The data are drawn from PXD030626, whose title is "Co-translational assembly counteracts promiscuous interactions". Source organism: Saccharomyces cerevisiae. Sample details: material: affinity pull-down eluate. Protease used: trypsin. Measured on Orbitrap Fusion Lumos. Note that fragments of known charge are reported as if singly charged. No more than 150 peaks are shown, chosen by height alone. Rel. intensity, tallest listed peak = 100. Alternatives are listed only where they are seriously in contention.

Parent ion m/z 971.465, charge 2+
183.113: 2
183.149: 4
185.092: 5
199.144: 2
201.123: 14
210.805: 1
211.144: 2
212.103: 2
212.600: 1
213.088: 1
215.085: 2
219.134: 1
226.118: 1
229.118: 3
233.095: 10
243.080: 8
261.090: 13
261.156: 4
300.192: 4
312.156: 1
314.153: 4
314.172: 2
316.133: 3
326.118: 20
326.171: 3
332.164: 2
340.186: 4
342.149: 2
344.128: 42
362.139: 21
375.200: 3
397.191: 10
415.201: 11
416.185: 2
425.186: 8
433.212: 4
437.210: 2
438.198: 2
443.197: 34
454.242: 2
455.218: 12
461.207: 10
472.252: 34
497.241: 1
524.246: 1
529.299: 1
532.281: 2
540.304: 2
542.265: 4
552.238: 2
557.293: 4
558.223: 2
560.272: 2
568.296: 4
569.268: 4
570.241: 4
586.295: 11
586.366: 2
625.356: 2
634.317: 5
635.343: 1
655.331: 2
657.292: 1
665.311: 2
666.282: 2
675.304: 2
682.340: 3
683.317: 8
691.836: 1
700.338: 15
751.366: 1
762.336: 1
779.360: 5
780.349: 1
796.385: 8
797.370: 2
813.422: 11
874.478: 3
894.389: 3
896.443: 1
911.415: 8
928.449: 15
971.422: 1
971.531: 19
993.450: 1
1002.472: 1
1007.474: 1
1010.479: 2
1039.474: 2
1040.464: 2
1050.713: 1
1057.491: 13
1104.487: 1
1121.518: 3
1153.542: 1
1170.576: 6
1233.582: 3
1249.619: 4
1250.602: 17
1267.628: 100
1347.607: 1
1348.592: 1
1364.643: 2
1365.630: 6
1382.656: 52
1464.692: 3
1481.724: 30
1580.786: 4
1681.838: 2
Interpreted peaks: 261.156 [y2 +NK], 375.200 [y3 +N], 472.252 [y4 +P], 586.295 [y5 +N], 700.338 [y6 +N], 813.422 [y7 +I], 928.449 [y8 +D], 1057.491 [y9 +E], 1170.576 [y10 +L], 1267.628 [y11 +P], 634.317 [y11++], 1382.656 [y12 +D], 691.836 [y12++], 1481.724 [y13 +V], 1580.786 [y14 +V], 1681.838 [y15 +T], 261.090 [b2 +EM], 362.139 [b3 +T], 461.207 [b4 +V], 560.272 [b5 +V], 675.304 [b6 +D], 454.242 [y4-H2O], 569.268 [y5-NH3], 683.317 [y6-NH3], 911.415 [y8-NH3], 1039.474 [y9-H2O], 1040.464 [y9-NH3], 1153.542 [y10-NH3], 1249.619 [y11-H2O], 1250.602 [y11-NH3], 1364.643 [y12-H2O], 1365.630 [y12-NH3], 1464.692 [y13-NH3], 243.080 [b2-H2O], 344.128 [b3-H2O], 443.197 [b4-H2O], 542.265 [b5-H2O], 657.292 [b6-H2O], 233.095 [a2], 433.212 [a4], 532.281 [a5], 183.113 [int(TV-H2O)], 183.149 [int(PL-CO)], 185.092 [int(DP-CO)], 199.144 [int(VV)], 201.123 [int(TV)], 211.144 [int(PL)], 212.103 [int(NP)], 213.088 [int(DP)], 229.118 [int(DI)], 300.192 [int(TVV)], 312.156 [int(VDP)], 314.153 [int(MTV-H2O)], 314.172 [int(VVD)], 326.171 [int(DPL)], 332.164 [int(MTV)], 340.186 [int(PLE)], 455.218 [int(DPLE)], 568.296 [int(PLEDI)], 682.340 [int(PLEDIN)]
Peptide matches:
#1 EMTVVDPLEDINNPNNK, 0.99
Theoretical neutral mass: 1940.9150 Da
Bonds covered: 14 of 16
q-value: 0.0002
From protein: Ribosome biogenesis protein YTM1 (YTM1, Q12024)
Position in protein: 240-256